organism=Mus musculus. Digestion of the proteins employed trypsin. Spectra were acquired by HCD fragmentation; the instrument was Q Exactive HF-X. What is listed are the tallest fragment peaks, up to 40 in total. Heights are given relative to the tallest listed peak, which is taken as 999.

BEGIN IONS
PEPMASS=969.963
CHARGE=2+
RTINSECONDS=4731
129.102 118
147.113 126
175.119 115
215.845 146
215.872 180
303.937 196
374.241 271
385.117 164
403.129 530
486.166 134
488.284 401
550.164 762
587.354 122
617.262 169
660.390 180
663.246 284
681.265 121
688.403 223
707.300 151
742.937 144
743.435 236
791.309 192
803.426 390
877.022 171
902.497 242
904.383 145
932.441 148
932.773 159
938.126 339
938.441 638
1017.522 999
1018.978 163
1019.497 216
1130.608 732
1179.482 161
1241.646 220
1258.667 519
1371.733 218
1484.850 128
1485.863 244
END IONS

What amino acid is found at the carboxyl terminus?
K = lysine.

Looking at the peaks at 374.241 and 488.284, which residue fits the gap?
The gap is 114.043, which matches asparagine (N), residue mass 114.043.

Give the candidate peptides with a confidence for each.
EGSM[+15.9949]M[+15.9949]LQIDVDTVNGGLK - secure, 99%

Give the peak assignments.
y1: 147.113
y4: 374.241
y5: 488.284
y6: 587.354
y7: 688.403
y8: 803.426
y9: 902.497
y10: 1017.522
y11: 1130.608
y12: 1258.667
b6: 681.265
y1-H2O: 129.102
y12-NH3: 1241.646
b4-H2O: 403.129
b5-H2O: 550.164
b6-CH4SO: 617.262
b6-H2O: 663.246
b7-H2O: 791.309